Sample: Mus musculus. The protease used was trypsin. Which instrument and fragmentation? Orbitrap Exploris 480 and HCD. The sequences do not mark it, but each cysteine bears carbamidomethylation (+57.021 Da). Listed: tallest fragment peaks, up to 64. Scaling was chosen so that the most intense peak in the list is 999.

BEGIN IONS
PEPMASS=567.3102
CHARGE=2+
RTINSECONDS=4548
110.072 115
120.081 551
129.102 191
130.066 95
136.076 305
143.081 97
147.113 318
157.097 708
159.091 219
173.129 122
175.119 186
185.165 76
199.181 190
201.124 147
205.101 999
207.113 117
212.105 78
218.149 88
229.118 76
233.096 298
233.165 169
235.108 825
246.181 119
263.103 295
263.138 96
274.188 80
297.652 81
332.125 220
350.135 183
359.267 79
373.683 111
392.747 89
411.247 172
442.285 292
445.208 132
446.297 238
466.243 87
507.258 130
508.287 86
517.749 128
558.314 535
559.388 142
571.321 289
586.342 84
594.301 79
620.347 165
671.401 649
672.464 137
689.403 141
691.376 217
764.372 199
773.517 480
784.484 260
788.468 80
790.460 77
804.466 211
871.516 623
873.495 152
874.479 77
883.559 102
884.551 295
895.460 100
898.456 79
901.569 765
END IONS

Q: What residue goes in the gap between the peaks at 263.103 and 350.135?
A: The gap amounts to 87.032; the matching residue is serine (S) at residue mass 87.032.

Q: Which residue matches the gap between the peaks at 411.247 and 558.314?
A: The gap is 147.067, which matches phenylalanine (F), residue mass 147.068.

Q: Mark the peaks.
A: 110.072 (Imm-H), 120.081 (Imm-F), 175.119 (y1), 235.108 (a2), 263.103 (b2), 274.188 (y2), 332.125 (b3-H2O), 350.135 (b3), 392.747 (y6(2+)), 411.247 (y3), 445.208 (b4-H2O), 558.314 (y4), 671.401 (y5), 784.484 (y6), 871.516 (y7)

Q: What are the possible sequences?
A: DFSLLFHVR
Est. probability: 0.99

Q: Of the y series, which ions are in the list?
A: y1, y2, y3, y4, y5, y6 and y7.

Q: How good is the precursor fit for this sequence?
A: The theoretical value, m/z 567.3087, yields a relative error of +2.6 ppm.